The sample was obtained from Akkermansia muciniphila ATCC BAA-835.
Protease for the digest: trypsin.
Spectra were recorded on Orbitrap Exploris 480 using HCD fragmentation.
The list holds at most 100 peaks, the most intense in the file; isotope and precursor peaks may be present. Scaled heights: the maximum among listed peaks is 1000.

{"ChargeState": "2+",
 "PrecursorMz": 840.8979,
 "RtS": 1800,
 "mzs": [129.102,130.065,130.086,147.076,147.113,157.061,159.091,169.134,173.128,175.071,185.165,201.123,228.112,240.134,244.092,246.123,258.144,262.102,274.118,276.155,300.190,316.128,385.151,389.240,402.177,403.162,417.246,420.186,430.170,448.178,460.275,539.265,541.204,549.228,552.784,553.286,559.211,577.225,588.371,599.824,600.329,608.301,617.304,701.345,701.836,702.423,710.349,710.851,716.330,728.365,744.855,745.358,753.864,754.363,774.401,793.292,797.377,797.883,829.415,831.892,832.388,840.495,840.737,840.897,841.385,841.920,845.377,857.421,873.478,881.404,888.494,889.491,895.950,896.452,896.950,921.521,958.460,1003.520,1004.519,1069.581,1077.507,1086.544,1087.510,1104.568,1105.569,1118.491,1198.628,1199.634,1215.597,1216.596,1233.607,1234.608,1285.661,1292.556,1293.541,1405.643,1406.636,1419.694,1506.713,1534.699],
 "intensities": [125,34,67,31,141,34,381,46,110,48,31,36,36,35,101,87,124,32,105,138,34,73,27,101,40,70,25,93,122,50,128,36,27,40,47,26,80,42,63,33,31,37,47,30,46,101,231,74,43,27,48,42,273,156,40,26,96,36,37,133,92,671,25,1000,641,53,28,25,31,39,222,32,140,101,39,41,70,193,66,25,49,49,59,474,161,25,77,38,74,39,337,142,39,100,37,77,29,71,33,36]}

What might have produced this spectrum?
SSSWETDWNKALEK (0.99)

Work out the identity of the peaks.
y1-H2O (129.10), y1-NH3 (130.09), a2 (147.08), y1 (147.11), b2-H2O (157.06), imm(W) (159.09), b2 (175.07), b3-H2O (244.09), internal SW-CO (246.12), y2-H2O (258.14), b3 (262.10), internal SW (274.12), y2 (276.16), internal WE (316.13), internal SWE-H2O (385.15), y3 (389.24), internal SWE (403.16), a4 (420.19), b4-H2O (430.17), b4 (448.18), y4 (460.28), a5 (549.23), y9^2 (552.78), y9^2 13C (553.29), b5-H2O (559.21), b5 (577.23), y5 (588.37), y10-H2O^2 (608.30), y10^2 (617.30), y11-H2O^2 (701.35), y11-NH3^2 (701.84), y6 (702.42), y11^2 (710.35), y11^2 13C (710.85), y12-H2O^2 (744.86), y12-H2O^2 13C (745.36), y12^2 (753.86), y12^2 13C (754.36), b7 (793.29), y13^2 (797.38), y13^2 13C (797.88), parent-H2O^2 (831.89), parent-H2O^2 13C (832.39), parent^2 (840.90), y7 (888.49), y7 13C (889.49), y8 (1003.52), y8 13C (1004.52), y9-H2O (1086.54), y9 (1104.57), y9 13C (1105.57), y10-H2O (1215.60), y10-H2O 13C (1216.60), y10 (1233.61), y10 13C (1234.61), b11 (1292.56), b12 (1405.64), b12 13C (1406.64), y11 (1419.69), y12 (1506.71), b13 (1534.70)

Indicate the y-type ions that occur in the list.
y1, y2, y3, y4, y5, y6, y7, y8, y9, y10, y11, y12 and y13.